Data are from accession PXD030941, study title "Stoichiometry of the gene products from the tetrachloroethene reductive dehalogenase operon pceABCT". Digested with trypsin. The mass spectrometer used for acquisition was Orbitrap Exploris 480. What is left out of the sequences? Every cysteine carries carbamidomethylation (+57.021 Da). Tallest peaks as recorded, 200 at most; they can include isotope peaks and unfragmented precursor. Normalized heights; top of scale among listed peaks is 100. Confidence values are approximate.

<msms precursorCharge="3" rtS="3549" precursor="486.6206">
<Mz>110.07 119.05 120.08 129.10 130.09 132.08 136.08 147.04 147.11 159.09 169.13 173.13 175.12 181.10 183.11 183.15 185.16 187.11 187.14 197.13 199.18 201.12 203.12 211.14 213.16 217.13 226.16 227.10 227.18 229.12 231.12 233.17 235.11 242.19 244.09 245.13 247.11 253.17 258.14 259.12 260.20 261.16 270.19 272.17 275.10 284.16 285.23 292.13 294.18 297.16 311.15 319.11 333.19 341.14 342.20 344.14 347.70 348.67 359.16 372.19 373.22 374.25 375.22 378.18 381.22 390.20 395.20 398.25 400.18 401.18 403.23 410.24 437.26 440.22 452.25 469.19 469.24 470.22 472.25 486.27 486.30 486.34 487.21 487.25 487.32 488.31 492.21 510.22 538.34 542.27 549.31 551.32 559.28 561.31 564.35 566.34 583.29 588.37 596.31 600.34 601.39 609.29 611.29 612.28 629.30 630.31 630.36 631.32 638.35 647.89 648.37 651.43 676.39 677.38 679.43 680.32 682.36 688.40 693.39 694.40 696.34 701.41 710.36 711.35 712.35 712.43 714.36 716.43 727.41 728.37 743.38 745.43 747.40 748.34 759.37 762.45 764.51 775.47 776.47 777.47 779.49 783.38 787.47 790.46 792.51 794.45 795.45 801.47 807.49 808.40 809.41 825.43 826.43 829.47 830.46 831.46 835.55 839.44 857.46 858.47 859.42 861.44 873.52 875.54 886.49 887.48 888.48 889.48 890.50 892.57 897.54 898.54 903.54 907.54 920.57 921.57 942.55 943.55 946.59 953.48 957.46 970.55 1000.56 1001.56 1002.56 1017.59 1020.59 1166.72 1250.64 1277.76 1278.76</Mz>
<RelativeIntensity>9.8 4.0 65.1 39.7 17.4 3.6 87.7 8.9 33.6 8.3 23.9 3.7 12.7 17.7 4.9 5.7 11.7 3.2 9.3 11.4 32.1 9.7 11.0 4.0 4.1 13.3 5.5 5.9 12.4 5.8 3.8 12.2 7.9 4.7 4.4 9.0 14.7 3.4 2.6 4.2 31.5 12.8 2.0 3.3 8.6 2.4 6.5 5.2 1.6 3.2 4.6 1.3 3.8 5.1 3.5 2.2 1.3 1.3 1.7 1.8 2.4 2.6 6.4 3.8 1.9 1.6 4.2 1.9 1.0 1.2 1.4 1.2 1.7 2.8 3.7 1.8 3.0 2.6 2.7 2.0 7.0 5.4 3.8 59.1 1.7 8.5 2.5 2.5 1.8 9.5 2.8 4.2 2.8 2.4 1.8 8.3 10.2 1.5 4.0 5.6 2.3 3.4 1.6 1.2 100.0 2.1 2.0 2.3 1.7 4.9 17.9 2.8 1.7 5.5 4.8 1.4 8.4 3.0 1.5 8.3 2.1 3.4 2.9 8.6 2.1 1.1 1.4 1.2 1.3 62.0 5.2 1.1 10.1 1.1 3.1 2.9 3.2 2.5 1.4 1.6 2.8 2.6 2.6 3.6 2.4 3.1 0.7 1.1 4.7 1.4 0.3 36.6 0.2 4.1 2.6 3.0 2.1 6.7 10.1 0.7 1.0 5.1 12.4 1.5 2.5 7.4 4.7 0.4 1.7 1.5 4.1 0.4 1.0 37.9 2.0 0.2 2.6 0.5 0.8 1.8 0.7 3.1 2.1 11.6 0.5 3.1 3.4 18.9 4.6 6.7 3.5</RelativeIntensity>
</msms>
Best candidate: YQLRPAQIIDLK (confidence 0.99)
Modified residues: none; Calculated mass: 1456.8402 Da; Mass error: -0.2 ppm; Intensity explained: 23%; Bonds covered: 8 of 11; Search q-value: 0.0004; Precursor neutral mass: 1456.840 Da; Order not fixed by the main ion series: L3-R4, P5-Q7
Explained peaks: 129.10 y1-H2O; 130.09 y1-NH3; 136.08 Y immonium; 147.11 y1; 242.19 y2-H2O; 260.20 y2; 275.10 b2-NH3; 292.13 b2; 297.16 internal PAQ; 342.20 internal IID; 375.22 y3; 398.25 internal QLR; 410.24 internal PAQI; 488.31 y4; 561.31 b4; 601.39 y5; 638.35 internal PAQIID; 647.89 y11^2+; 712.43 y6-NH3; 829.47 a7; 857.46 b7; 858.47 b7 isotope; 897.54 y8; 898.54 y8 isotope; 942.55 a8; 943.55 a8 isotope; 970.55 b8; 1166.72 y10; 1277.76 y11-NH3; 1278.76 y11-NH3 isotope
Further peaks fit a co-eluting peptide: IDGAVLGHEIYLR, charge 3, m/z 485.94; its peaks: 175.12 y1; 229.12 b2; 564.35 y4; 693.39 y5; 887.48 y7; 1000.56 y8